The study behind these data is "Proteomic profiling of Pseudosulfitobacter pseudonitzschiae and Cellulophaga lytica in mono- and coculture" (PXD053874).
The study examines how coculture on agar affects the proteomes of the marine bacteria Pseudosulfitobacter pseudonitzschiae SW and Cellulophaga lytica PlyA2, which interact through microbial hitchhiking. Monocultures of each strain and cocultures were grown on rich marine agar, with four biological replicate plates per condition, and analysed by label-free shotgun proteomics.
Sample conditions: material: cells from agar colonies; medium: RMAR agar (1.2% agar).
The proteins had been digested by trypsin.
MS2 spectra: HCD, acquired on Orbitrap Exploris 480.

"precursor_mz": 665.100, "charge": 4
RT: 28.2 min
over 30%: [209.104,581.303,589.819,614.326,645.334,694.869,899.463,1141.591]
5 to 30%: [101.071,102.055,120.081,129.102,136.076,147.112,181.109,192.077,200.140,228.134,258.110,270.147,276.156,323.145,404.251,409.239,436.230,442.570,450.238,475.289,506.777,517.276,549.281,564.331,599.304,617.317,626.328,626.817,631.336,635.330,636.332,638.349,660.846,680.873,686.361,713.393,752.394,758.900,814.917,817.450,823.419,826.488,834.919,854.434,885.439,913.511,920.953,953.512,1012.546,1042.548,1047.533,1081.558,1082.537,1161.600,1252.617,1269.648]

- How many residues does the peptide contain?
  24 residues.

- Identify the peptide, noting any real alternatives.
  AHNIKPGVATGDQVQEIFNYAKEK
Probability correct: 0.99
Close rivals: none in contention

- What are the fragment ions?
  - y1 +K, 147.11
- y2 +E, 276.16
- y3 +K, 404.25
- y4 +A, 475.29
- y5 +Y, 638.35
- y6 +N, 752.39
- y7 +F, 899.46
- y7²⁺, 450.24
- y8 +I, 1012.55
- y8²⁺, 506.78
- y9 +E, 1141.59
- y10 +Q, 1269.65
- y10²⁺, 635.33
- y14²⁺, 834.92
- y15²⁺ +T, 885.44
- y16²⁺ +A, 920.95
- y19²⁺ +PGV, 1047.53
- b2 +AH, 209.10
- b3 +N, 323.15
- b4 +I, 436.23
- b5 +K, 564.33
- b8²⁺ +PGV, 409.24
- b12, 1161.60
- b12²⁺, 581.30
- b13²⁺ +Q, 645.33
- b14²⁺ +V, 694.87
- b15²⁺ +Q, 758.90
- b16²⁺ +E, 823.42
- b16³⁺, 549.28
- y1-H2O, 129.10
- y10-NH3, 1252.62
- y10-H2O²⁺, 626.33
- y10-NH3²⁺, 626.82
- b13-H2O²⁺, 636.33
- b14-NH3²⁺, 686.36
- a2, 181.11
- prec-NH3⁴⁺, 660.85
- int. AK, 200.14
- int. NI, 228.13
- int. QE, 258.11
- imm. Q, 101.07
- imm. E, 102.06
- imm. F, 120.08
- imm. Y, 136.08